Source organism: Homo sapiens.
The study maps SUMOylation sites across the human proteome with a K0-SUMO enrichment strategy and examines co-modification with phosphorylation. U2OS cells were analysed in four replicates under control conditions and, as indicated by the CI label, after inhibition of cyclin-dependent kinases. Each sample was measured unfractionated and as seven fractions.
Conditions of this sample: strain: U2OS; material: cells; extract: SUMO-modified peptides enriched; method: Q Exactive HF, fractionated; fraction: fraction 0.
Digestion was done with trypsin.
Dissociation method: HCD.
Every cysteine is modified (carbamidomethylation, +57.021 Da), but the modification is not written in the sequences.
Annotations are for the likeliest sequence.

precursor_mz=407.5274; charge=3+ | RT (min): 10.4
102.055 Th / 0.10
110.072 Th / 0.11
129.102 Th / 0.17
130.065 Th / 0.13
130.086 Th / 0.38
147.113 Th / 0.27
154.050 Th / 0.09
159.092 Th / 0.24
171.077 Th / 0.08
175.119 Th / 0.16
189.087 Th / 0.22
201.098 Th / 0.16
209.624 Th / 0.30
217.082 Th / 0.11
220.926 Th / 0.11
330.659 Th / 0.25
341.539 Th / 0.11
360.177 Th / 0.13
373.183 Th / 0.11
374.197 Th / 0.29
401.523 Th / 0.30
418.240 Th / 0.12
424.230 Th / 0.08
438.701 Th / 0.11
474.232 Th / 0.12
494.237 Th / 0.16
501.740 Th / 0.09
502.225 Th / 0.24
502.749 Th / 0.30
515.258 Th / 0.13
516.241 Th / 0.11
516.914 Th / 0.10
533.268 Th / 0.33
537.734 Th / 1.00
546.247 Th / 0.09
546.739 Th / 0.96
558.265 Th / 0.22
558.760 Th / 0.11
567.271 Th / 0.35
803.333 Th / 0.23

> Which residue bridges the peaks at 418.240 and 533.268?
Measured gap 115.028 versus residue mass 115.027: a match to aspartate (D).

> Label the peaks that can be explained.
147.113: y1 +K, 418.240: y3 +RD, 209.624: y3^2, 533.268: y4 +D, 360.177: y5^2 +W, 502.749: y7^2 +RE, 567.271: y8^2 +E, 217.082: b2 +SE, 373.183: b3 +R, 502.225: b4 +E, 803.333: b6 +WD, 537.734: b8^2 +RD, 129.102: y1-H2O, 130.086: y1-NH3, 515.258: y4-H2O, 516.241: y4-NH3, 494.237: y7-NH3^2, 558.265: y8-H2O^2, 558.760: y8-NH3^2, 189.087: a2, 474.232: a4, 401.523: parent-H2O^3, 102.055: imm(E), 159.092: imm(W)

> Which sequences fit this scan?
1. SEREWDRDK 0.99

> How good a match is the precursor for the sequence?
Taking 407.5267 as the calculated m/z, the error equals +1.8 ppm.

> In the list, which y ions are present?
y1, y3, y4, y5, y7 and y8.

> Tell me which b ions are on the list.
b2, b3, b4, b6 and b8.